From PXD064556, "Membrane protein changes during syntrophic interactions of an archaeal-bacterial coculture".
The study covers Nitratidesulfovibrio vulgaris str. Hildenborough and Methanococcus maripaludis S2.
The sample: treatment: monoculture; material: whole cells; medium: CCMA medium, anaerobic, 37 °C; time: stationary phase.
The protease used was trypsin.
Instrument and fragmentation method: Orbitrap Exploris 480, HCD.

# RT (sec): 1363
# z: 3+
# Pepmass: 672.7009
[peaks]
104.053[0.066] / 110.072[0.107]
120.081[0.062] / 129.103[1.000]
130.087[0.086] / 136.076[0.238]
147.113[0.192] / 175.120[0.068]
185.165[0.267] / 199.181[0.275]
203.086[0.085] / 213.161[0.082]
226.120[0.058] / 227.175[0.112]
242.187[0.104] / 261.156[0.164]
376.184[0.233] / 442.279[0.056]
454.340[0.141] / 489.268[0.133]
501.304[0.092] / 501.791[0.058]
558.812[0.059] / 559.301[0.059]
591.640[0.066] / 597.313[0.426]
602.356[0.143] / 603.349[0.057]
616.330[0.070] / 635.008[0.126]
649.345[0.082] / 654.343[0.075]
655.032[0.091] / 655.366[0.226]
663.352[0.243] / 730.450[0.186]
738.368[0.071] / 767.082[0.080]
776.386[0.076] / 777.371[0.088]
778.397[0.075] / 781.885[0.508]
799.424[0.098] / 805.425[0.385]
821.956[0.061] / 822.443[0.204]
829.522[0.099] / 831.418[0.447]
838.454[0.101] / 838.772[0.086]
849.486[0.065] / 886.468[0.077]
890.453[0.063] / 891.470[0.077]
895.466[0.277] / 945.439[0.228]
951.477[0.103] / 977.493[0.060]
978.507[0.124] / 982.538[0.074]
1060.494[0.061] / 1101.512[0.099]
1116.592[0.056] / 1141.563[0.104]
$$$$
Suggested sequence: ILKVSEDDDTAVKIIN[Deamidated]GGK, probability 50%; else ILKVSEDDDTAVKLIN[Deamidated]GGK, probability 50%
These differ only by I and L, which have the same mass.
Peak annotations under the best match: 129.103: y1-18; 130.087: y1-17; 147.113: y1; 199.181: a2; 227.175: b2; 261.156: y3; 376.184: y4; 454.340: b4; 489.268: y5; 501.304: y10^2; 597.313: y17^3; 602.356: y6; 616.330: y12^2; 635.008: y18^3; 730.450: y7; 738.368: y14^2; 781.885: y15^2; 829.522: y8; 831.418: y16^2; 886.468: y17-18^2; 895.466: y17^2